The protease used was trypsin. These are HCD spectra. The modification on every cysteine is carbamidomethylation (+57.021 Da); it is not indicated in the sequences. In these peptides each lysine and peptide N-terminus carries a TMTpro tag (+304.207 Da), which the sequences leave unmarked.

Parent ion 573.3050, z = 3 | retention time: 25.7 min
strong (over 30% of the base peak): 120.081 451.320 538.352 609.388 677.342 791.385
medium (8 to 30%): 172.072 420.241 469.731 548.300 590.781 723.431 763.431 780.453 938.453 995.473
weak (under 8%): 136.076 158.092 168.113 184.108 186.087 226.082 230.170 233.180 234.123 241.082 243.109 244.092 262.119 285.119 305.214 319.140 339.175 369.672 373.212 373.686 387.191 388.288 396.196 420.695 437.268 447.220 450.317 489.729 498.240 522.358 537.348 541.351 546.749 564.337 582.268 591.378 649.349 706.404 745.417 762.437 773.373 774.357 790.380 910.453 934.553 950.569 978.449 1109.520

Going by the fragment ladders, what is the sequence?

Precursor m/z = 573.3050, charge = 3+, neutral mass = 1716.893 Da.

y ions: C-terminus first, starting mass water plus a proton (19.018):
y1 451.320: +432.302 = K(+304.21)
y2 538.352: +87.032 = S
y3 609.388: +71.036 = A
y4 723.431: +114.043 = N
y5 780.453: +57.022 = G
MH+ - last y ion: 937.45 = a stretch that the mass alone does not identify

The b ladder begins at 1.007 (a proton) and is read from the N-terminus:
b1 420.241: +419.234 = D with the terminal +304.21
b2 548.300: +128.059 = Q
b3 677.342: +129.042 = E
b4 791.385: +114.043 = N
b5 938.453: +147.068 = F
b6 995.473: +57.020 = G
b7 1109.520: +114.047 = N
Final b -> MH+ less water: 590.37 = a stretch that the mass alone does not identify

The peptide in the match is DQENFGNASK, at 1716.893 Da by calculation.

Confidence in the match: secure
Peak annotations:
538.352,y2
791.385,b4
120.081,Imm-F
451.320,y1
677.342,b3
609.388,y3
548.300,b2
420.241,b1
780.453,y5
763.431,y5-NH3
995.473,b6
723.431,y4
938.453,b5
172.072,int. GN
773.373,b4-H2O
706.404,y4-NH3
158.092,int. NA-CO
305.214,intact tag
774.357,b4-NH3
910.453,a5
319.140,int. NFG
234.123,int. NF-CO
186.087,int. NA
243.109,int. GNA
1109.520,b7
226.082,int. EN-H2O
649.349,a3
591.378,y3-H2O
262.119,int. NF
978.449,b6-NH3
762.437,y5-H2O
244.092,int. EN